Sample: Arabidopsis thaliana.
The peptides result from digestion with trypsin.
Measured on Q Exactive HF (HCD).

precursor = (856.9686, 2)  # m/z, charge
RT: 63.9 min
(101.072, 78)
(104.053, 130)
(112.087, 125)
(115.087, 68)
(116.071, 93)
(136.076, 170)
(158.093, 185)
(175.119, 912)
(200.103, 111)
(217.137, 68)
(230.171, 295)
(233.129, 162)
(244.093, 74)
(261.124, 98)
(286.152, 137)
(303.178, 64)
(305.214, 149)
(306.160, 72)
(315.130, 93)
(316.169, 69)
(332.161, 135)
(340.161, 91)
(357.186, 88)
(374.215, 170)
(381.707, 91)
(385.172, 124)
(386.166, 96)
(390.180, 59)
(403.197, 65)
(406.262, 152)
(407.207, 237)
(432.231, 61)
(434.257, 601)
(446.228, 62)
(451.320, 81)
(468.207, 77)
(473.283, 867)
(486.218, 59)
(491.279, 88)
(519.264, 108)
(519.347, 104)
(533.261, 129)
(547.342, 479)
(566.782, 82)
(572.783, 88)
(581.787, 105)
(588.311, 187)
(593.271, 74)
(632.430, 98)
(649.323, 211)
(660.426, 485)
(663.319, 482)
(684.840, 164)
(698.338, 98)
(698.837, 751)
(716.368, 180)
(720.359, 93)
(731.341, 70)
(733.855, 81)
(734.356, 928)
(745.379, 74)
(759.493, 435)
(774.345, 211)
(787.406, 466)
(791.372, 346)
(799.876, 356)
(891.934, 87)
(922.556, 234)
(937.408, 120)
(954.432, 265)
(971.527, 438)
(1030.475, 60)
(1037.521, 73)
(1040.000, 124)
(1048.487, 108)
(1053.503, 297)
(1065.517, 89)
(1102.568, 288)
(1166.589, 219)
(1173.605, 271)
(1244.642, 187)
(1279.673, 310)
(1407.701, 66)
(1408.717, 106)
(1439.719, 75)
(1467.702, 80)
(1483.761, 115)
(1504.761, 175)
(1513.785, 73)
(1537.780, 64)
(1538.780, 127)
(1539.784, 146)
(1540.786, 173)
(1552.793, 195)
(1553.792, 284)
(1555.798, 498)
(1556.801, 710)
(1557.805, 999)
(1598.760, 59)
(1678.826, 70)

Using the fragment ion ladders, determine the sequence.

For the precursor at m/z 856.9686 in charge state 2+, the neutral mass is 1711.923 Da.

y series | from C-terminus | start H2O + H+ (19.018):
y1 175.119: +156.101 = R
y2 306.160: +131.041 = M
y3 407.207: +101.047 = T
y(n) 593.271: +186.064 = perhaps W, or A + D, or E + G (order unknown)
y(n) 791.372: +198.101 = perhaps P + T (order unknown)
y(n) 954.432: +163.060 = Y
y(n) 1053.503: +99.071 = V
y(n) 1166.589: +113.086 = L/I
y(n) 1279.673: +113.084 = L/I
Step from the last y ion to MH+: 433.26 = E with the terminal +304.21

b fragments, read from the N-terminus, starting with one proton (1.007):
b1 434.257: +433.250 = E with the terminal +304.21
b2 547.342: +113.085 = L/I
b3 660.426: +113.084 = L/I
b4 759.493: +99.067 = V
b5 922.556: +163.063 = Y

Result: [TMTpro]-ELLVY[gap 198.101][gap 186.064]TMR, incomplete where a mass is shown. Read L as L or I.

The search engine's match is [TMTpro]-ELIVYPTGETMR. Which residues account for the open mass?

- PT: calculated 198.100, observed 198.101
- GE: calculated 186.064, observed 186.064
The whole peptide comes to 1711.914 Da, against 1711.923 measured.

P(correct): 99%
Interpreted peaks: 104.053: immonium M | 112.087: immonium R-NH3 | 136.076: immonium Y | 158.093: y1-NH3 | 175.119: y1 | 305.214: tag ion | 306.160: y2 | 385.172: int PTGE | 390.180: y3-NH3 | 406.262: a1 | 407.207: y3 | 434.257: b1 | 486.218: int PTGET | 519.347: a2 | 547.342: b2 | 593.271: y5 | 632.430: a3 | 660.426: b3 | 759.493: b4 | 774.345: y7-NH3 | 791.372: y7 | 922.556: b5 | 937.408: y8-NH3 | 954.432: y8 | 1053.503: y9 | 1166.589: y10 | 1279.673: y11